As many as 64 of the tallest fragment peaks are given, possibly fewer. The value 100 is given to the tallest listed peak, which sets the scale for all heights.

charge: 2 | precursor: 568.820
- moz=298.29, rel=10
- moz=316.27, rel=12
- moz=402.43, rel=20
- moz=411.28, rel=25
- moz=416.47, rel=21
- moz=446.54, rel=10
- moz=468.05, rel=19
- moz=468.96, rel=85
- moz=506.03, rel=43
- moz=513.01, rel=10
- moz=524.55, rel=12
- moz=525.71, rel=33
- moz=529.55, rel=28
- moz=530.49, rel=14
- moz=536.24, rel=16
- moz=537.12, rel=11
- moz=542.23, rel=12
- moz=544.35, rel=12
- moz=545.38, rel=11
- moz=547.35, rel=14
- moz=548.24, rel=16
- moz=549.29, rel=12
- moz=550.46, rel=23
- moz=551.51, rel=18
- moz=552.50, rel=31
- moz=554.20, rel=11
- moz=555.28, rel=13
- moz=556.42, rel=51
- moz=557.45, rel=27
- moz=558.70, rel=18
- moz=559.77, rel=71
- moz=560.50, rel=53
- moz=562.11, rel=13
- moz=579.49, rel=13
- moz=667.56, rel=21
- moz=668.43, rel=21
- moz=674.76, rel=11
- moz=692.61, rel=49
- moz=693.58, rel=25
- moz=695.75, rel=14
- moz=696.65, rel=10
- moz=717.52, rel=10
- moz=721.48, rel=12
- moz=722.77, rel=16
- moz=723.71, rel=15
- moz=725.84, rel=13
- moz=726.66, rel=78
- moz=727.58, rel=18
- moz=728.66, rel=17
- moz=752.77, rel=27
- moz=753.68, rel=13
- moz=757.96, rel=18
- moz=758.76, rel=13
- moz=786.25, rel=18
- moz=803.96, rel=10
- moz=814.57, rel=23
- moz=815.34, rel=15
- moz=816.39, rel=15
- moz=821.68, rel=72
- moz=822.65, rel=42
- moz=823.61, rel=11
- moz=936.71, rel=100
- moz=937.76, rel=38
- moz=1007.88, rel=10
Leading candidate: SLDEYLLKR, probability 0.99
Molecular formula: C51H85N13O16 | Monoisotopic mass: 1135.6237 Da | Backbone bonds with an ion: 6 of 8 | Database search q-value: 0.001 | Order not shown by the fragments: L7-R9
Fragment assignments: 416.47 is y3; 529.55 is y4; 692.61 is y5; 821.68 is y6; 936.71 is y7; 468.96 is y7(2+); 525.71 is y8(2+); 316.27 is b3; 721.48 is b6; 298.29 is b3-H2O; 559.77 is p-H2O(2+); 693.58 is y5+i; 822.65 is y6+i; 937.76 is y7+i

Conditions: The analysed material came from Selaginella moellendorffii. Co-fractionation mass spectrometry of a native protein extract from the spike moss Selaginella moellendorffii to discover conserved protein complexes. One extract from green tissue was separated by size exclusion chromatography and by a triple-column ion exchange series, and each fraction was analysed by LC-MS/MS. Recorded for this sample: run type: fraction series; material: green tissue; extract: native protein extract, size exclusion chromatography; fraction: SEC fraction 12. The digestion used trypsin. The peptides were measured on Orbitrap Fusion Lumos. Fragment tolerance: 0.5 m/z.